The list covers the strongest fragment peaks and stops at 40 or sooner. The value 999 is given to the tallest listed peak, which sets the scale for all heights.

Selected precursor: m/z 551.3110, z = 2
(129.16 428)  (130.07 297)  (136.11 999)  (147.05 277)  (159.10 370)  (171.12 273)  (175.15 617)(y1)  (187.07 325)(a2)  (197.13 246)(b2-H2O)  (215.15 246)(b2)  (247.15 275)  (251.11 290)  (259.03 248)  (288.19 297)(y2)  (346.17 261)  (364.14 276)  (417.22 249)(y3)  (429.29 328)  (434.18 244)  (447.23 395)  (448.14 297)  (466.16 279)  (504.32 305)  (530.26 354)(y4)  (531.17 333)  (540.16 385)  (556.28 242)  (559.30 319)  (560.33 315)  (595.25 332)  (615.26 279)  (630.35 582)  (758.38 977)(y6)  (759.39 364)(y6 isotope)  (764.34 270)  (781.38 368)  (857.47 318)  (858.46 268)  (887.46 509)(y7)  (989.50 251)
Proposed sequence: ITEIDLEIR, 0.99
Monoisotopic mass: 1100.6077 Da; Intensity explained: 29%; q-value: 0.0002; Protein's organism: Trichodesmium erythraeum

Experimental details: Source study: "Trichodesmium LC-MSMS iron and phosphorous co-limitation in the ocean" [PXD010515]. The sample material stems from Trichodesmium erythraeum IMS101. Sample conditions: strain: IMS101. Enzyme: trypsin. MS used: Orbitrap Fusion. MS2 resolution: low (0.5 m/z tolerance).